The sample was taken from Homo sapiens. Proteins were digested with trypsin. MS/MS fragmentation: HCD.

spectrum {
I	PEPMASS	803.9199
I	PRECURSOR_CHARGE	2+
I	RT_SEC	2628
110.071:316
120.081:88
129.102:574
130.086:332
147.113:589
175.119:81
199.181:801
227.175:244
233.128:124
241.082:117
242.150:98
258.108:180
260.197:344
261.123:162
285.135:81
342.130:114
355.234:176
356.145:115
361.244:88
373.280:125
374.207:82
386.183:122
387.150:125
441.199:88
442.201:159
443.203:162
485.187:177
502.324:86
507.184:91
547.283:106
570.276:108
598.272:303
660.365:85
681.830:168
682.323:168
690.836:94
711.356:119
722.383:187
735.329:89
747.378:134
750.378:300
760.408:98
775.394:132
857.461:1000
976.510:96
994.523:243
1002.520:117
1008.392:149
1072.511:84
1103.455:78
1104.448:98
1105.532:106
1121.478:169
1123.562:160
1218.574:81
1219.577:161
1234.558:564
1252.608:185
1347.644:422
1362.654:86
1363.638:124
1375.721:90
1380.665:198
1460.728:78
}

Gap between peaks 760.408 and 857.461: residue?
The separation is 97.053, consistent with proline (P) at residue mass 97.053.

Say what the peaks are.
y1 +K: 147.113
y2 +I: 260.197
y3 +L: 373.280
y4 +E: 502.324
y6 +EE: 760.408
y7 +P: 857.461
y8 +H: 994.523
y9 +Q[+0.9840]: 1123.562
y10 +E: 1252.608
y11 +Q: 1380.665
y11^2: 690.836
y12^2 +I: 747.378
b2 +LI: 227.175
b3 +Q: 355.234
b6 +EQ[+0.9840]H: 750.378
b10: 1234.558
b11 +L: 1347.644
b12 +I: 1460.728
y1-H2O: 129.102
y1-NH3: 130.086
y8-H2O: 976.510
y11-H2O: 1362.654
y11-NH3: 1363.638
y11-H2O^2: 681.830
y11-NH3^2: 682.323
a2: 199.181
a6: 722.383
internal IQ: 242.150
internal QE: 258.108
internal PEE: 356.145
internal QEQ[+0.9840]: 387.150
internal PEEE: 485.187
internal PEEEL: 598.272
internal PEEELI: 711.356
immonium H: 110.071

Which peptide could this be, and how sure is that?
LIQEQ[+0.9840]HPEEELIK
Match confidence: confident, 99%